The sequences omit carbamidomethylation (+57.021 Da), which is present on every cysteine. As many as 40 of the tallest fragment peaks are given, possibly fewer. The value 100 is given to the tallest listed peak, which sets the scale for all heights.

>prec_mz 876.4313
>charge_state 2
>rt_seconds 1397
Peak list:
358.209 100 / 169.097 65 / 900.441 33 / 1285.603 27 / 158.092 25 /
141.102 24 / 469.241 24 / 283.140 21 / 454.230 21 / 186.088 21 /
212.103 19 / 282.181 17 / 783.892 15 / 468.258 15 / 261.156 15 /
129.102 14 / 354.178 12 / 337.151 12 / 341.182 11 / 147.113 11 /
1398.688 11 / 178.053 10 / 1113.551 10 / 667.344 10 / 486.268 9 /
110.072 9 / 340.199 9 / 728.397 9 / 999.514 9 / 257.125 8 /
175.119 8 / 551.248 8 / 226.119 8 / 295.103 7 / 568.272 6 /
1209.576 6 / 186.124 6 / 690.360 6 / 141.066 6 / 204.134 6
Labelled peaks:
147.113,y_1
261.156,y_2
358.209,y_3
486.268,y_4
728.397,y_6
900.441,y_8
999.514,y_9
1113.551,y_10
1285.603,y_12
1398.688,y_13
783.892,y_15++
186.088,b_2
283.140,b_3
354.178,b_4
129.102,y_1-H2O
340.199,y_3-H2O
341.182,y_3-NH3
468.258,y_4-H2O
469.241,y_4-NH3
337.151,b_4-NH3
158.092,a_2
141.102,int(AP-CO)
169.097,int(AP)
212.103,int(PN)
226.119,int(QP)
282.181,int(PAL)
454.230,int(PALGN(deam))
568.272,int(PALGN(deam)N)
Leading candidate: NAPALGN(deam)NVGDEIQPNK
Confidence: 0.90
Not ruled out: NAPALGNN(deam)VGDEIQPNK [0.05]
The site of the modification is ambiguous.
Calculated mass: 1750.8486 Da
Error: -0.3 ppm
Cleavages seen: 12 of 16
Neutral mass: 1750.848 Da

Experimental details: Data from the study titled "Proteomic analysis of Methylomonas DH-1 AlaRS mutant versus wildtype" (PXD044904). Sampled organism(s): Methylomonas sp. The study asks why a single-point mutation (L219M) in alanyl-tRNA synthetase raises lactate tolerance in the methanotroph Methylomonas sp. DH-1. Whole-cell proteomes of strains carrying wild-type AlaRS or AlaRS L219M were compared under normal growth and lactate stress. Recorded for this sample: strain: DH-1; material: cells; medium: nitrate mineral salts medium with 20% methane. The peptides come from proteins digested with trypsin. Which instrument and fragmentation? Q Exactive Plus and HCD.